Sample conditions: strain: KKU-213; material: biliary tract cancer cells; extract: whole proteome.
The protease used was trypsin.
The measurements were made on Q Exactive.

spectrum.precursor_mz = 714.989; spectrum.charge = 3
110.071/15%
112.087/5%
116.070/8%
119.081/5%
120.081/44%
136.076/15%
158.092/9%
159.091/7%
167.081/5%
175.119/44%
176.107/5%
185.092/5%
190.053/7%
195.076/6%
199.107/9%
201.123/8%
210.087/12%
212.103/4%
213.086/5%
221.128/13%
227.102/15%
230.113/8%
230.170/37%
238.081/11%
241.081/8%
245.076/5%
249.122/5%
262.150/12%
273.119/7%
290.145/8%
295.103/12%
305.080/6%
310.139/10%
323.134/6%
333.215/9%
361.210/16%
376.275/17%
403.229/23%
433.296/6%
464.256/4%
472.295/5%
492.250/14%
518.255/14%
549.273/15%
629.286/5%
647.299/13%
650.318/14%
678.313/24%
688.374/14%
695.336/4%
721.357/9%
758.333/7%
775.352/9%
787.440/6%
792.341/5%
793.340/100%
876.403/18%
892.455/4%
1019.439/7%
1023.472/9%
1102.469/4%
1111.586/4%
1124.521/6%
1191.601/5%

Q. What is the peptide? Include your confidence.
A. {"[TMT6plex]-MMGEDPETFTQEDIDR": "99%"}

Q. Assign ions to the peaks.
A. {"y1": 175.119, "y2": 290.145, "y3": 403.229, "y4": 518.255, "y5": 647.299, "y6": 775.352, "y7": 876.403, "y8": 1023.472, "y9": 1124.521, "b1": 361.210, "b2": 492.250, "b3": 549.273, "b4": 678.313, "b5": 793.340, "b7": 1019.439, "y1-NH3": 158.092, "y2-NH3": 273.119, "y5-H2O": 629.286, "y6-NH3": 758.333, "b8-H2O": 1102.469, "a1": 333.215, "a2": 464.256, "a4": 650.318, "int. DP-CO": 185.092, "int. PE-CO": 199.107, "int. TQ-H2O": 212.103, "int. DP": 213.086, "int. TF-CO": 221.128, "int. PE": 227.102, "int. TQ": 230.113, "int. ED": 245.076, "int. TF": 249.122, "immonium R-NH3": 112.087, "immonium F": 120.081, "intact tag": 230.170}

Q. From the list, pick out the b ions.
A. b1, b2, b3, b4, b5 and b7.

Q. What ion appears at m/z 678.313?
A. The signal at m/z 678.313 is annotated b4: the first 4 residues (MMGE), charge 1+.

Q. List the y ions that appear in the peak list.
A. y1, y2, y3, y4, y5, y6, y7, y8 and y9.